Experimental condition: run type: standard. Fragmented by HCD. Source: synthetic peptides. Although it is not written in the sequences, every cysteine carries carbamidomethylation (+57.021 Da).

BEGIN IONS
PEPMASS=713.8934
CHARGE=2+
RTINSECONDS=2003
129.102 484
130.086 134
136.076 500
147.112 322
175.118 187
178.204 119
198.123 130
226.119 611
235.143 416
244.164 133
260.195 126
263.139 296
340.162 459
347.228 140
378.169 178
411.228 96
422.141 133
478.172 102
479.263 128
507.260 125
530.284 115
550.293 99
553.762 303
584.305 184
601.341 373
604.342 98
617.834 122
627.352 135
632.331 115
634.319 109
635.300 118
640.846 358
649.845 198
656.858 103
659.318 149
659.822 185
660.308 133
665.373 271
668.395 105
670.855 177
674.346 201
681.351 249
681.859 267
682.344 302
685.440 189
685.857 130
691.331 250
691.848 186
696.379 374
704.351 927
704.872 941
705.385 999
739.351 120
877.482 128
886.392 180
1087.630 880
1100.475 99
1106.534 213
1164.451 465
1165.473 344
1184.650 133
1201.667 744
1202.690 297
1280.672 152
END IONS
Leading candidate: PQNPITRLCSLK [99%]
Mods: only the fixed ones
Molecular formula: C61H107N19O18S
Backbone bonds with an ion: 8 of 11
Neutral mass: 1425.772 Da
Order not fixed by the main ion series: P4-I5, T6-L8
Matched peaks:
y1-H2O	129.102
y1-NH3	130.086
y1	147.112
a2	198.123
b2	226.119
y2	260.195
b3	340.162
y3	347.228
y4	507.260
b5	550.293
b10 2+	584.305
y10 2+	601.341
b11-NH3 2+	632.331
b6-NH3	634.319
b11 2+	640.846
y11-NH3 2+	656.858
y11 2+	665.373
precursor-NH3 2+	705.385
y7	877.482
y9	1087.630
y10-NH3	1184.650
y10	1201.667
b11	1280.672